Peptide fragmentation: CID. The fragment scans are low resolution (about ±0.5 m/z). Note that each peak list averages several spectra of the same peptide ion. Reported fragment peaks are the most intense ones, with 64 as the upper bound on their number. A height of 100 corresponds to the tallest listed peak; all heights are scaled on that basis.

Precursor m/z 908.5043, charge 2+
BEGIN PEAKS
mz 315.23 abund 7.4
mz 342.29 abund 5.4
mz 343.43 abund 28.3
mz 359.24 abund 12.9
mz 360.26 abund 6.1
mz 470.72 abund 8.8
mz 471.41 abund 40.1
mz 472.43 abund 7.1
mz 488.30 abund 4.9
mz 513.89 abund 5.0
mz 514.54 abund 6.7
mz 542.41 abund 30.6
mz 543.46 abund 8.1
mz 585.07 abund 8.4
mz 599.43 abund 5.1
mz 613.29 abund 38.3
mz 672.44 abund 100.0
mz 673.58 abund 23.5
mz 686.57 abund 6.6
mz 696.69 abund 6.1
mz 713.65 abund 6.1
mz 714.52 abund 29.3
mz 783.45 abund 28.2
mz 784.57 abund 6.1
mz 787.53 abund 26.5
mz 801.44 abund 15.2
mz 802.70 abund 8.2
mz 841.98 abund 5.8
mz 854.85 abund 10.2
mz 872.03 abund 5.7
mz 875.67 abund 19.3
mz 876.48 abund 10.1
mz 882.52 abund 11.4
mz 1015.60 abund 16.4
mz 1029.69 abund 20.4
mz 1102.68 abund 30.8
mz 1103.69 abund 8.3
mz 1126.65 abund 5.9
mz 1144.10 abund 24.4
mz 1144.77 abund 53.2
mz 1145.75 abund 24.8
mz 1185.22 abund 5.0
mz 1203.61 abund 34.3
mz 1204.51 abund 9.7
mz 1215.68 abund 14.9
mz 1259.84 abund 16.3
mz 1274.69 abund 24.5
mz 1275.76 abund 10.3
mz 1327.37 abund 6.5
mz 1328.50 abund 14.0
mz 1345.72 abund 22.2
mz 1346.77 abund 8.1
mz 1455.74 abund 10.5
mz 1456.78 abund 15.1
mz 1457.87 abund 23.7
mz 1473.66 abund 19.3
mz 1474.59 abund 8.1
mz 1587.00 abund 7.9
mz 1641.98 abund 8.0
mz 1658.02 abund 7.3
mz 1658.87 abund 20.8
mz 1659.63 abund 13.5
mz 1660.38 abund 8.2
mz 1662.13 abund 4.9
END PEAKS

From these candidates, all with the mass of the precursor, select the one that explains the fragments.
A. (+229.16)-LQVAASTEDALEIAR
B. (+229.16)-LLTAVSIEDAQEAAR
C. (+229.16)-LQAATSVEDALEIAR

(C)

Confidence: 0.99
Annotated peaks:
315.23,a1
342.29,y3-NH3
343.43,b1
359.24,y3
471.41,b2
472.43,b2 M+1
488.30,y4
514.54,a3
542.41,b3
543.46,b3 M+1
613.29,b4
672.44,y6
686.57,a5
714.52,b5
783.45,b6-H2O
787.53,y7
801.44,b6
882.52,b7-H2O
1015.60,y9
1029.69,b8
1102.68,y10
1103.69,y10 M+1
1126.65,b9-H2O
1144.77,b9
1145.75,b9 M+1
1203.61,y11
1204.51,y11 M+1
1215.68,b10
1274.69,y12
1275.76,y12 M+1
1345.72,y13
1346.77,y13 M+1
1455.74,y14-H2O
1456.78,y14-NH3
1457.87,b12
1641.98,b14